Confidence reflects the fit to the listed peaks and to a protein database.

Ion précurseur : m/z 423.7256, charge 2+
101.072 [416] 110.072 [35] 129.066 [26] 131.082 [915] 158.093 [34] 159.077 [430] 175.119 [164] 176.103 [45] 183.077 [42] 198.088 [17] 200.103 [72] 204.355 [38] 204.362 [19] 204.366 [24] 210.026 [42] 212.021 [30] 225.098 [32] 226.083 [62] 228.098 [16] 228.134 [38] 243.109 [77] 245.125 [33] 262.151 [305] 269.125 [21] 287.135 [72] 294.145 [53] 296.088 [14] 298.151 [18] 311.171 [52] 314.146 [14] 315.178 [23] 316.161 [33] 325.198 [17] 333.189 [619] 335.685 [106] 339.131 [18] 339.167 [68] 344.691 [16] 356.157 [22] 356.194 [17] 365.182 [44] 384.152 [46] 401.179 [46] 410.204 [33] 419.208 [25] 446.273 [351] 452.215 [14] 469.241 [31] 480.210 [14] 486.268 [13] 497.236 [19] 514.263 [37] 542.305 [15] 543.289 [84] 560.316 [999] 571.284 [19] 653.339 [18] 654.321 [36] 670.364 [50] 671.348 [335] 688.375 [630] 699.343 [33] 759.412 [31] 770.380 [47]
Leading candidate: SAQNLASR
Chance of being right: 99%
Calculated mass: 845.4355 Da
Matched intensity: 86%
Bonds covered: 7 of 7
Protein match: RecQ-like DNA helicase BLM (BLM, P54132)
Organism: Homo sapiens
Neutral mass: 845.437 Da
Fragment annotation: 175.119 y1+ | 262.151 y2+ | 333.189 y3+ | 446.273 y4+ | 560.316 y5+ | 688.375 y6+ | 344.691 y6++ | 759.412 y7+ | 159.077 b2+ | 287.135 b3+ | 401.179 b4+ | 514.263 b5+ | 158.093 y1-NH3+ | 245.125 y2-NH3+ | 315.178 y3-H2O+ | 316.161 y3-NH3+ | 542.305 y5-H2O+ | 543.289 y5-NH3+ | 670.364 y6-H2O+ | 671.348 y6-NH3+ | 335.685 y6-H2O++ | 269.125 b3-H2O+ | 384.152 b4-NH3+ | 497.236 b5-NH3+ | 654.321 b7-H2O+ | 131.082 a2+ | 486.268 a5+ | 200.103 internal AQ | 228.134 internal NL | 243.109 internal QN | 314.146 internal AQN | 356.194 internal QNL | 101.072 imm(Q)

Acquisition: Sample source (organism): Homo sapiens. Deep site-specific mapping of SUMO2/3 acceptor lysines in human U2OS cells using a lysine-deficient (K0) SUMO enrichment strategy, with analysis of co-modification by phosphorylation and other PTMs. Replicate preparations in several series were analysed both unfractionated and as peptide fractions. Recorded for this sample: strain: U2OS; material: cells; method: Q Exactive HF; fraction: F1. The enzyme used for digestion was trypsin. Which fragmentation method? HCD.